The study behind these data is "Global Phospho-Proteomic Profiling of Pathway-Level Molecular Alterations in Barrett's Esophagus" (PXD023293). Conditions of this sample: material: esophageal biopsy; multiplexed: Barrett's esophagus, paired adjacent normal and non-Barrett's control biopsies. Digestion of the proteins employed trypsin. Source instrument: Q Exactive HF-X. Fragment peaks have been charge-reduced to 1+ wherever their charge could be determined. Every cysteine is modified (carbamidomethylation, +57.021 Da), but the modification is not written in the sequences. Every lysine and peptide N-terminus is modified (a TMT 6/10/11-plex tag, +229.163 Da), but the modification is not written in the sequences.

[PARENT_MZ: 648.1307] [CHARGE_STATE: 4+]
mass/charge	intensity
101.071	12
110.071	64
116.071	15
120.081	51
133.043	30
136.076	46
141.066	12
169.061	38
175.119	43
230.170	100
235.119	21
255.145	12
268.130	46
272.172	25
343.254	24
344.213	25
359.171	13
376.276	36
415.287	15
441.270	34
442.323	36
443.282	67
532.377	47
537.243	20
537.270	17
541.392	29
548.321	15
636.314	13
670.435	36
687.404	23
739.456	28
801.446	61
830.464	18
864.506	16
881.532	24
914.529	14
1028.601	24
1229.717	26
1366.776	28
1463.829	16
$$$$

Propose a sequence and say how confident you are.
NVPFNIVLPHGNQLGIDKR
Conf.: 99%

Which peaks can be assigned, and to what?
101.071 imm. Q
110.071 imm. H
120.081 imm. F
175.119 y1
230.170 cleaved tag
235.119 PH internal
344.213 b1
359.171 PFN internal
415.287 a2
443.282 b2
532.377 y2
687.404 b4
801.446 b5
830.464 b13(2+)
914.529 b6
1229.717 y9
1366.776 y10
1463.829 y11

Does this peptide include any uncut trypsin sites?
1; cleavage was missed after K18.

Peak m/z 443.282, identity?
The m/z 443.282 peak is b2, meaning the first 2 residues (NV), charge 1+.